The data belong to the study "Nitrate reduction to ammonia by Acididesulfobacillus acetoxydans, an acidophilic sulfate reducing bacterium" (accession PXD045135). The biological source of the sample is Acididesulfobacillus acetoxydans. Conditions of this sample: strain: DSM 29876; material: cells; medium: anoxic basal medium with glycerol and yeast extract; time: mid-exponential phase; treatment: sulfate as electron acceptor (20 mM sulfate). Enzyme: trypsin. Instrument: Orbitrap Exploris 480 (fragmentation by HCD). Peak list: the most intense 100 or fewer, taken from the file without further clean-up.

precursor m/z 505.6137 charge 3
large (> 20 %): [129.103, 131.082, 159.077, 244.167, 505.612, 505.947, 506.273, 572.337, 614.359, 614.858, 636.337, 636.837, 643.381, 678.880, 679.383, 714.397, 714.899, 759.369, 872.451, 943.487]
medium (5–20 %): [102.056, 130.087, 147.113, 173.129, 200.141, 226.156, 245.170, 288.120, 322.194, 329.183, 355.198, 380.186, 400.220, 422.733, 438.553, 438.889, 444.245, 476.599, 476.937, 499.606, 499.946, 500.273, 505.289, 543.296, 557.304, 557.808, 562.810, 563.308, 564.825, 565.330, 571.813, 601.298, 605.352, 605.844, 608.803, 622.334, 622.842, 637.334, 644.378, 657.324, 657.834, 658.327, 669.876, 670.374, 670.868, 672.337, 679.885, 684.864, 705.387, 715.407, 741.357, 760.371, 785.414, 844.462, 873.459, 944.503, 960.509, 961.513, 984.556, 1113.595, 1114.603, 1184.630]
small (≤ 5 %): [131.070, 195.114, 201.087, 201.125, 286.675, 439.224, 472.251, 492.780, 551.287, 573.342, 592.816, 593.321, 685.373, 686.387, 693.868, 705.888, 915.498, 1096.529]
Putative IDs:
* SAEVRESIAKAEPK - 99%
Modifications: none
Precursor mass error: +6.1 ppm
Matched intensity: 82%
Neutral mass: 1513.819 Da
Residues the ladder does not order: none
Assigned peaks: 147.11 -> y1, 244.17 -> y2, 444.25 -> y4, 572.34 -> y5, 286.68 -> y5^2+, 643.38 -> y6, 322.19 -> y6^2+, 564.83 -> y10^2+, 614.36 -> y11^2+, 678.88 -> y12^2+, 714.40 -> y13^2+, 476.60 -> y13^3+, 159.08 -> b2, 288.12 -> b3, 543.30 -> b5, 672.34 -> b6, 759.37 -> b7, 380.19 -> b7^2+, 872.45 -> b8, 943.49 -> b9, 472.25 -> b9^2+, 571.81 -> b11^2+, 636.34 -> b12^2+, 684.86 -> b13^2+, 129.10 -> y1-H2O, 130.09 -> y1-NH3, 226.16 -> y2-H2O, 355.20 -> y3-H2O, 605.35 -> y11-H2O^2+, 605.84 -> y11-NH3^2+, 669.88 -> y12-H2O^2+, 705.39 -> y13-H2O^2+, 741.36 -> b7-H2O, 562.81 -> b11-H2O^2+, 131.08 -> a2, 844.46 -> a8, 915.50 -> a9, 499.61 -> parent-H2O^3+, 505.61 -> parent^3+, 173.13 -> int SI-CO, 200.14 -> int AK, 201.09 -> int AE, 201.13 -> int SI, 329.18 -> int KAE, 400.22 -> int AKAE, 102.06 -> imm(E), 245.17 -> y2 isotope, 476.94 -> y13^3+ isotope, 505.95 -> parent^3+ isotope, 563.31 -> b11-H2O^2+ isotope, 565.33 -> y10^2+ isotope, 573.34 -> y5 isotope, 614.86 -> y11^2+ isotope, 636.84 -> b12^2+ isotope, 637.33 -> b12^2+ 2nd isotope, 670.37 -> y12-H2O^2+ isotope, 679.38 -> y12^2+ isotope, 679.89 -> y12^2+ 2nd isotope, 705.89 -> y13-H2O^2+ isotope, 714.90 -> y13^2+ isotope, 715.41 -> y13^2+ 2nd isotope, 760.37 -> b7 isotope, 873.46 -> b8 isotope